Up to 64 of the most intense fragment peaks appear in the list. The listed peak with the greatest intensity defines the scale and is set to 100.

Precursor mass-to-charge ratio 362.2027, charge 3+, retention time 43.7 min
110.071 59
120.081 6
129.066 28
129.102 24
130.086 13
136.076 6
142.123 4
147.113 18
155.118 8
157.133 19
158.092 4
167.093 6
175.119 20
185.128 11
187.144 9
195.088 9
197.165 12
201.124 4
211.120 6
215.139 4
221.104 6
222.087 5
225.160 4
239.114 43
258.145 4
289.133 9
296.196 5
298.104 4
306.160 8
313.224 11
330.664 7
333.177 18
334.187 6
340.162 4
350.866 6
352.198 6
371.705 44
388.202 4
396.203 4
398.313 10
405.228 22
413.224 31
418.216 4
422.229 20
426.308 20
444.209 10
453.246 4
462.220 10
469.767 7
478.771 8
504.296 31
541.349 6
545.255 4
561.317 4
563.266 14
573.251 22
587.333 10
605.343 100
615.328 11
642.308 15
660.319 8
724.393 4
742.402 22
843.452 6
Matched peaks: 175.119 -> y1+ +R, 306.160 -> y2+ +M, 405.228 -> y3+ +V, 504.296 -> y4+ +V, 605.343 -> y5+ +T, 742.402 -> y6+ +H, 371.705 -> y6++, 843.452 -> y7+ +T, 422.229 -> y7++, 478.771 -> y8++ +L, 129.066 -> b2+ +GA, 158.092 -> y1-NH3+, 289.133 -> y2-NH3+, 388.202 -> y3-NH3+, 587.333 -> y5-H2O+, 724.393 -> y6-H2O+, 413.224 -> y7-H2O++, 469.767 -> y8-H2O++, 157.133 -> internal AL-CO, 185.128 -> internal AL, 187.144 -> internal LT-CO, 201.124 -> internal TV, 211.120 -> internal TH-CO, 215.139 -> internal LT, 221.104 -> internal TH-H2O, 239.114 -> internal TH, 334.187 -> internal LTH-H2O, 340.162 -> internal THT, 352.198 -> internal LTH, 453.246 -> internal LTHT, 110.071 -> immonium H
Match: GALTHTVVMR [firm]
PTMs: none
Cleavages seen: 8 of 9
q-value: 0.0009
Peptide ends: one end was not made by the enzyme

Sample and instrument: Protein digestion was performed with trypsin. The peptide ions were fragmented by HCD; the mass spectrometer was Orbitrap Exploris 480.